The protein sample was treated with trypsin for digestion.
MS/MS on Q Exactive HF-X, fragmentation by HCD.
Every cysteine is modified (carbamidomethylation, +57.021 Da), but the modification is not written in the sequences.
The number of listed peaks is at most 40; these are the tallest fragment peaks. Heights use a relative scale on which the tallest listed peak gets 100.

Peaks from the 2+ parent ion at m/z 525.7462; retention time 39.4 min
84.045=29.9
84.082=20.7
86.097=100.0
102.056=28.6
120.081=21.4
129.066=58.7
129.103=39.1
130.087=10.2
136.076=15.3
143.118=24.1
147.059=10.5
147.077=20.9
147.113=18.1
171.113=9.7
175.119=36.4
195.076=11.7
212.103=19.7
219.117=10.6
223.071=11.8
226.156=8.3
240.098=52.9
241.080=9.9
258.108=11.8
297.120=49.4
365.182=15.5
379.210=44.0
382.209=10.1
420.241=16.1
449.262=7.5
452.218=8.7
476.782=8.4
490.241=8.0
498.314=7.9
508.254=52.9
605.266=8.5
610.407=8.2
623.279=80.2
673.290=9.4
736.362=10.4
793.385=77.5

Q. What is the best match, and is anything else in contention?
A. EQGLDEGFR (confident)

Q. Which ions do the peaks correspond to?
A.
84.045: Imm-E-H2O
86.097: Imm-L/I
102.056: a1
120.081: Imm-F
143.118: internal-GL-CO
171.113: internal-GL
175.119: y1
240.098: b2-H2O
241.080: b2-NH3
258.108: b2
297.120: b3-H2O
379.210: y3
452.218: y8-H2O++
490.241: y4-H2O
508.254: y4
605.266: y5-H2O
623.279: y5
736.362: y6
793.385: y7

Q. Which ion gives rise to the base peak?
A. It is Imm-L/I at m/z 86.097: the immonium ion of leucine or isoleucine.